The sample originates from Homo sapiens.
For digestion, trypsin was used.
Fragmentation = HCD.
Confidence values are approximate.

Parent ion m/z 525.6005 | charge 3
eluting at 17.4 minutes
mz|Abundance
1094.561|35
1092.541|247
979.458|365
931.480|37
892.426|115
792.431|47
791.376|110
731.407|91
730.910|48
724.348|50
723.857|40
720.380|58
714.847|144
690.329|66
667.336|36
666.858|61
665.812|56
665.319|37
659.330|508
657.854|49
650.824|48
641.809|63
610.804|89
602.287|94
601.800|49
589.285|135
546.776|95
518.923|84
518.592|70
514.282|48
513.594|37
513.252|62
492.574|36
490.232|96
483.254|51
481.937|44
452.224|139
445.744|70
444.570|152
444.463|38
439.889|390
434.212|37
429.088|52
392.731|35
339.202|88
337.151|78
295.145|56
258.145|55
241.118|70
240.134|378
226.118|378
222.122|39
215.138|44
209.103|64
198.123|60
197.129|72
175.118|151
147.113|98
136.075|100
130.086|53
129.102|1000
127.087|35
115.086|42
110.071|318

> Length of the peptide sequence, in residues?
Length: 13 residues.

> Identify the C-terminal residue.
R (arginine).

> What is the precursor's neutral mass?
Neutral mass = 3 × (m/z − 1.00728) = 1573.780 Da.

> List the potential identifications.
KEPQISTTTHYNR - very high

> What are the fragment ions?
y11++ 659.330, y11+++ 439.889, int(PQ) 226.118, b2-H2O 240.134, y8 979.458, imm. H 110.071, y9 1092.541, y1 175.118, y12-H2O++ 714.847, y3 452.224, y4 589.285, y7 892.426, y6 791.376, imm. Y 136.075, y8++ 490.232, y9++ 546.776, y10-NH3++ 602.287, y10++ 610.804, int(PQI) 339.202, b2-NH3 241.118, y5 690.329, int(PQ-CO) 198.123, y4++ 295.145, b2 258.145, b4 483.254, y10-H2O++ 601.800, y11-NH3++ 650.824, y12++ 723.857, y3-H2O 434.212